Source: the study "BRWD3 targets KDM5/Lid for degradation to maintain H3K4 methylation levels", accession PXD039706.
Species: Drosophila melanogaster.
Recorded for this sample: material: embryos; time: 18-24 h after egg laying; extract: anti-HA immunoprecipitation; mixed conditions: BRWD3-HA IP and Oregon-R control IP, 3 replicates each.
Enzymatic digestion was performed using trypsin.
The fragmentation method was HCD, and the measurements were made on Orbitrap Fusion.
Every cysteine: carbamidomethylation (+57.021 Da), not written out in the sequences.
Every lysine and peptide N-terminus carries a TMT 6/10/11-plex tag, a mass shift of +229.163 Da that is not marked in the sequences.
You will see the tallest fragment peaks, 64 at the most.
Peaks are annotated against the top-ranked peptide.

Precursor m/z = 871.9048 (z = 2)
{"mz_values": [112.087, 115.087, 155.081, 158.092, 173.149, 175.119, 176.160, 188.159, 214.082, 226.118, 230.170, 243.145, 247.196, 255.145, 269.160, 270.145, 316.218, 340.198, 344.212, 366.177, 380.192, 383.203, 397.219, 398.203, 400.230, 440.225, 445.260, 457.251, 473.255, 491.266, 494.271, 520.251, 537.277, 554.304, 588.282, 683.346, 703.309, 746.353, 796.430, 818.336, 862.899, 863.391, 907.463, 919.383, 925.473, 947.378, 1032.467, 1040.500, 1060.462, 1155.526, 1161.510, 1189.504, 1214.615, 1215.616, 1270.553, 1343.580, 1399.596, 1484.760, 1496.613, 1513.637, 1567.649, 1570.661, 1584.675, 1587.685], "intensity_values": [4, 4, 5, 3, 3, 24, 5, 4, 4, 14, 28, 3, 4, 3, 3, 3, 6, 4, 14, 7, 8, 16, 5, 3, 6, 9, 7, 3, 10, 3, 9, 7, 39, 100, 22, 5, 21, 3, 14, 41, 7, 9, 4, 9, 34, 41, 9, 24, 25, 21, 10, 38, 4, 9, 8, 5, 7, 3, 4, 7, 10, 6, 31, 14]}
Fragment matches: 175.119 y1 +R; 400.230 y3 +PQ; 457.251 y4 +G; 554.304 y5 +P; 683.346 y6 +E; 796.430 y7 +L; 925.473 y8 +E; 1040.500 y9 +D; 1155.526 y10 +D; 1270.553 y11 +D; 1399.596 y12 +E; 344.212 b1 +N; 473.255 b2 +E; 588.282 b3 +D; 703.309 b4 +D; 818.336 b5 +D; 947.378 b6 +E; 1060.462 b7 +L; 1189.504 b8 +E; 1343.580 b10 +PG; 158.092 y1-17; 383.203 y3-17; 440.225 y4-17; 537.277 y5-17; 907.463 y8-18; 316.218 a1; 445.260 a2; 919.383 a6; 1032.467 a7; 1161.510 a8; 862.899 parent-18^2; 863.391 parent-17^2; 155.081 int. PG; 226.118 int. PQ; 380.192 int. PGPQ; 112.087 imm(R-17); 230.170 intact tag
Likeliest peptide: NEDDDELEPGPQR (prob. 99%)
PTMs: only the fixed ones
Cleavages seen: 11 of 12
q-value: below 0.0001
Taxon: Drosophila melanogaster
Observed mass: 1741.795 Da
Residues whose order the peaks leave open: P11-Q12